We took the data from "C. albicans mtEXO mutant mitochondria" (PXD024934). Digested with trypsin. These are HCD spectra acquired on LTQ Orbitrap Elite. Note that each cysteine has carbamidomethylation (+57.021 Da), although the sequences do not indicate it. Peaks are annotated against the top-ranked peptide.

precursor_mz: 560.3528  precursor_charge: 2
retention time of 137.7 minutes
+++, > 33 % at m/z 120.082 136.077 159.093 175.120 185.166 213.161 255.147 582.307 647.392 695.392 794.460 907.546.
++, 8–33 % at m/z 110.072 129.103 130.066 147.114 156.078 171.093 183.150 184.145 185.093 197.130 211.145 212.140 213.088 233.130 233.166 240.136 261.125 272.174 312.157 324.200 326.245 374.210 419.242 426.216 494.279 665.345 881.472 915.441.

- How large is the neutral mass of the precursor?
  1118.691 Da, i.e. (m/z − 1.00728) × 2.

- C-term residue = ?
  R, that is, arginine.

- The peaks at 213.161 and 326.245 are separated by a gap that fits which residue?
  Here the gap is 113.084, a match for leucine or isoleucine (L/I) with its residue mass of 113.084.

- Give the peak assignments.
  185.166 a2; 647.392 y5; 213.161 b2; 120.082 F immonium; 907.546 y7; 136.077 Y immonium; 794.460 y6; 175.120 y1; 324.200 y5++; 419.242 y3-H2O; 183.150 internal PL-CO; 326.245 b3; 211.145 internal PL; 374.210 internal PLY

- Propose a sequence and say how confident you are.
    LVLFPLYVR (confident)

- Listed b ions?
  b2 and b3.

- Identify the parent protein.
  Membrane insertase (CAALFM_C701600WA, Q5AGX4), residues 125 to 133.

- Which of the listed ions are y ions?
  y1, y5, y6 and y7.

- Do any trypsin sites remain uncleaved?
  It has none.